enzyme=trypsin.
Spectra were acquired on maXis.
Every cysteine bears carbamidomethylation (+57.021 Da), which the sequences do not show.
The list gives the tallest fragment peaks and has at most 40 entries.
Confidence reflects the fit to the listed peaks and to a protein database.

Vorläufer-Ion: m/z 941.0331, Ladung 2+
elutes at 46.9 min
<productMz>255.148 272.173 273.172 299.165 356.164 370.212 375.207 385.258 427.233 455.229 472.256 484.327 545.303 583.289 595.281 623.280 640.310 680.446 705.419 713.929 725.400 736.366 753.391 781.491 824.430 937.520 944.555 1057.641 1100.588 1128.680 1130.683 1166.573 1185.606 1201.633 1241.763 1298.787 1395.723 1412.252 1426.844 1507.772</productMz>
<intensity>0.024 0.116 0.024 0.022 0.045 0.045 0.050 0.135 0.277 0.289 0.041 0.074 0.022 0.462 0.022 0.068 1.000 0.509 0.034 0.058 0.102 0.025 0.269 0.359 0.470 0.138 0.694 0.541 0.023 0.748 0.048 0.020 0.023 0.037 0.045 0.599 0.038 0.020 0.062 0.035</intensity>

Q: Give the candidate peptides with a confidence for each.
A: [Gln->pyro-Glu]-QPFVQGLALYTPVVLPR
Estimated confidence: high
Not ruled out: none in contention

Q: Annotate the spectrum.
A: y2 272.17, y3 385.26, y4 484.33, y6 680.45, y7 781.49, y8 944.56, y9 1057.64, y10 1128.68, y11 1241.76, y12 1298.79, y13 1426.84, y13^2 713.93, b3 356.16, b4 455.23, b5 583.29, b6 640.31, b7 753.39, b8 824.43, b9 937.52, b10 1100.59, b11 1201.63, y2-NH3 255.15, y13-NH3^2 705.42, b6-NH3 623.28, b7-NH3 736.37, a4 427.23, a7 725.40, QGLA internal 370.21, PFVQ internal 472.26

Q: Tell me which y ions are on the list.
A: y2, y3, y4, y6, y7, y8, y9, y10, y11, y12 and y13.